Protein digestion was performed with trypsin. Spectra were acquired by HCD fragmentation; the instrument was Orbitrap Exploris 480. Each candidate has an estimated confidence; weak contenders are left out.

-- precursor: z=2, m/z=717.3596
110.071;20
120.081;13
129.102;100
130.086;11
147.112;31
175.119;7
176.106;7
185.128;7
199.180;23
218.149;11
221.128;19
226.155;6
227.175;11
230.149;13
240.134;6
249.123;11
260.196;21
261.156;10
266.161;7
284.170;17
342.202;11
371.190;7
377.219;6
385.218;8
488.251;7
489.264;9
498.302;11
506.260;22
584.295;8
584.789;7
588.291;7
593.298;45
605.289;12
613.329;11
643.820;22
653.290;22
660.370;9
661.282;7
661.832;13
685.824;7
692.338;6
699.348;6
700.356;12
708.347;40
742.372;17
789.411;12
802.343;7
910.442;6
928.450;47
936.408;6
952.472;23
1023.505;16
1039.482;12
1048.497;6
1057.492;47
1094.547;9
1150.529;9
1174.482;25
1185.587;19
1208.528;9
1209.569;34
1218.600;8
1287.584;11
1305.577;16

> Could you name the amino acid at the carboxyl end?
Residue: lysine (K).

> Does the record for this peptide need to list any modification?
The answer is no.

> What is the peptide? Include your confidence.
FTKEWEDLTHK, probability 99%

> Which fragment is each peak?
147.11: y1; 284.17: y2; 385.22: y3; 498.30: y4; 613.33: y5; 742.37: y6; 928.45: y7; 1057.49: y8; 1185.59: y9; 593.30: y9^2+; 643.82: y10^2+; 249.12: b2; 377.22: b3; 506.26: b4; 692.34: b5; 936.41: b7; 1150.53: b9; 129.10: y1-H2O; 130.09: y1-NH3; 266.16: y2-H2O; 910.44: y7-H2O; 1039.48: y8-H2O; 584.30: y9-H2O^2+; 584.79: y9-NH3^2+; 488.25: b4-H2O; 221.13: a2; 708.35: precursor-H2O^2+; 230.15: internal-TK; 110.07: imm H; 120.08: imm F

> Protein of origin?
Isoleucine--tRNA ligase (ileS, A0A6N2TT18, Bacteroides intestinalis), residues 129 to 139 (not unique: other genes encoding it, 1).

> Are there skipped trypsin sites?
1, namely after K3.